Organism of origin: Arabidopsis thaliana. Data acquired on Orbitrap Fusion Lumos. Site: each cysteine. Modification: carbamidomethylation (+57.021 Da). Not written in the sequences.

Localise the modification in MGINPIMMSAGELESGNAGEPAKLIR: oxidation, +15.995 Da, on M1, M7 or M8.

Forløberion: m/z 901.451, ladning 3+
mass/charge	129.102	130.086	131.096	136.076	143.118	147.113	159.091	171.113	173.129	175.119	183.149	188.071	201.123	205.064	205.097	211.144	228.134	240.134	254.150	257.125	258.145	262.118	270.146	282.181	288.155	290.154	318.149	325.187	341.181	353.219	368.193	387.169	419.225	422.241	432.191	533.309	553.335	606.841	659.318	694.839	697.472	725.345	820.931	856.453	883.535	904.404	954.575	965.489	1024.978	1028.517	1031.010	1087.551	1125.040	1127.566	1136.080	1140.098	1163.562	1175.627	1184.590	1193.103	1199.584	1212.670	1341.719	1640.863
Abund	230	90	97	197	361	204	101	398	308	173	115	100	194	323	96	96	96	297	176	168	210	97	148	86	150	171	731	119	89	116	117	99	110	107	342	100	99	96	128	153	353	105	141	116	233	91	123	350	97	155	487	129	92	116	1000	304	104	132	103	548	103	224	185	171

It sits on M1: M[Oxidation]GINPIMMSAGELESGNAGEPAKLIR. b(3) at 318.149, y(22)^2 at 1136.080 and y(23)^2 at 1193.103 will fit M1 but will not fit M7. The ion evidence from b(3) at 318.149, y(22)^2 at 1136.080 and y(23)^2 at 1193.103 matches a modified M1 and not a modification on M8.

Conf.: confident
Peaks accounted for: 143.118 is int GI-CO; 171.113 is int GI; 175.119 is y(1); 183.149 is int PI-CO; 205.064 is b(2); 211.144 is int PI; 228.134 is int IN; 254.150 is b(3)-CH4SO; 290.154 is a(3); 318.149 is b(3); 325.187 is int INP; 368.193 is b(4)-CH4SO; 432.191 is b(4); 606.841 is y(12)^2; 697.472 is y(6); 820.931 is y(16)^2; 856.453 is y(17)^2; 883.535 is y(8); 904.404 is b(8); 954.575 is y(9); 965.489 is y(19)^2; 1031.010 is y(20)^2; 1087.551 is y(21)^2; 1127.566 is y(22)-NH3^2; 1136.080 is y(22)^2; 1184.590 is y(23)-NH3^2; 1193.103 is y(23)^2; 1212.670 is y(12); 1341.719 is y(13); 1640.863 is y(16)